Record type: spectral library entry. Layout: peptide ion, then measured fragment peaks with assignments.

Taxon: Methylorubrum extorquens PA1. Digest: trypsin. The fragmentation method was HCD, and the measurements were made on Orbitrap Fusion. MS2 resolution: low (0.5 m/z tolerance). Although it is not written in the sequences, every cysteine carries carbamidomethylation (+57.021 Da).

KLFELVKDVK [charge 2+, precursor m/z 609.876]
129.21;100 "y(1)-18"|131.25;16|136.19;14|147.09;21 "y(1)"|173.16;40
189.07;20|201.11;25|204.22;14|225.05;15 "b(2)-17"|243.15;30
246.17;56 "y(2)"|258.16;14|270.38;14|273.05;16|299.12;24
300.21;20|355.06;19|356.17;27|373.30;35|391.21;15
394.49;28|407.07;15|433.87;19|442.18;19|451.21;33
487.46;34 "b(8)^2"|489.03;23|494.20;21|505.28;18|514.43;14
516.38;17|536.83;14|543.27;20|548.60;15|552.88;19
565.46;15|591.98;14|601.32;21|604.87;17|631.53;35 "b(5)"
659.45;22|665.68;15|670.11;22|671.02;18|682.89;17
684.27;24|692.66;19|696.70;24|729.17;16|730.19;21
745.56;17|771.42;19|788.21;17|789.39;18|831.49;16
862.69;20|884.73;16|947.51;15|955.71;19|959.62;15
973.63;41 "b(8)"|974.71;16 "b(8) iso1"|975.82;14|977.64;29 "y(8)"
Confidence: 0.98

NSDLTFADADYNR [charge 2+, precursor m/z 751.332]
173.99;13 "a(2)"|175.08;24 "y(1)"|202.05;63 "b(2)"|203.10;12|213.17;13
228.99;13|256.32;12|272.20;28 "y(2)-17"|289.07;18 "y(2) or a(3)"|299.14;17 "b(3)-18"
300.11;14|306.13;12|311.30;14|312.00;13|317.11;100 "b(3)"
319.16;15|343.33;13|400.13;15|412.41;12|430.32;29 "b(4)"
436.11;14|452.20;28 "y(3)"|453.08;15|468.27;16|482.19;14
513.17;38 "b(5)-18"|525.61;13|534.15;12|541.04;14|567.33;17 "y(4)"
568.08;13|584.63;17|625.04;16|632.62;12|638.35;57 "y(5)"
639.48;32|698.58;12|716.97;12|734.30;15|736.11;12
753.43;41 "y(6)"|754.37;31|764.98;15|779.44;12|787.95;15
791.59;15|824.38;74 "y(7)"|825.50;36 "y(7) iso1"|854.42;14|859.77;12
863.11;16|884.46;28|891.78;21|921.52;18|971.55;48 "y(8)"
972.45;83|973.47;25|1072.67;43 "y(9)"|1073.63;28 "y(9) iso1"|1074.47;20
1108.96;18|1117.72;12|1166.74;13|1279.71;13
Confidence: 0.99

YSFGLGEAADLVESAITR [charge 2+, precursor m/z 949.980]
120.23;81 "immonium F"|136.10;79|232.97;34|258.04;24|276.12;22 "y(2)"
290.84;23|292.12;23|319.10;26|380.04;24|387.21;22
389.03;40|428.27;28|522.55;43|541.46;26|547.33;61 "y(5)"
555.39;25|556.23;27|557.22;23|568.44;22 "b(5)"|626.45;29
662.22;33|676.46;87 "y(6)"|724.49;23|731.75;31|775.60;54 "y(7)"
776.69;35 "y(7) iso1"|777.57;31|781.10;22|807.37;29 "b(8)-18"|814.08;22
821.43;22|827.65;24|830.58;33|831.61;27|836.08;28
864.20;23|877.10;26|878.91;34|888.61;48 "y(8)"|899.34;23
904.86;23|924.09;22|929.26;37|930.50;23|933.49;25
940.70;37|941.73;82|943.51;57|945.69;49|947.08;60
1003.57;66 "y(9)"|1004.60;52 "y(9) iso1"|1074.62;95 "y(10)"|1075.78;82 "y(10) iso1"|1102.80;24
1107.48;31|1125.33;28|1145.71;98 "y(11)"|1146.70;78 "y(11) iso1"|1275.61;68
1331.78;76 "y(13)"|1332.69;100|1333.64;26|1497.78;34
Confidence: 0.99

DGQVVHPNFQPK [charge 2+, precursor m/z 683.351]
129.11;17 "y(1)-18"|147.18;9 "y(1)"|173.02;12 "b(2)"|186.16;10|190.04;16
201.14;9|212.19;9|226.15;30 "y(2)-18"|237.07;16|244.09;100 "y(2)"
245.25;13|283.16;11 "b(3)-18"|285.03;13|301.07;79 "b(3)"|302.15;22
355.12;92|356.12;12|372.20;12 "y(3)"|400.16;64 "b(4)"|401.16;13 "b(4) iso1"
425.60;15|429.18;10|434.39;26 "y(7)^2"|454.29;13|456.03;12
470.21;62|471.29;9|475.81;10|482.22;9 "b(5)-17"|487.40;9
498.38;9|499.31;15 "b(5)"|525.46;11|533.65;21|551.37;12
569.20;12|570.32;10|597.23;9|608.49;25|623.75;11
626.04;56 "y(11)^2"|633.33;8 "y(5)"|634.50;9|636.31;29 "b(6)"|637.35;18
655.04;9|665.71;16|674.76;20|675.58;12|695.57;10
730.41;90 "y(6)"|731.44;51 "y(6) iso1"|732.47;9|849.55;9|850.45;21 "y(7)-17"
867.49;52 "y(7)"|868.49;42|966.53;30 "y(8)"|967.68;43|968.57;11
995.67;11|1066.86;10|1122.68;28 "b(10)"|1123.62;34
Confidence: 0.99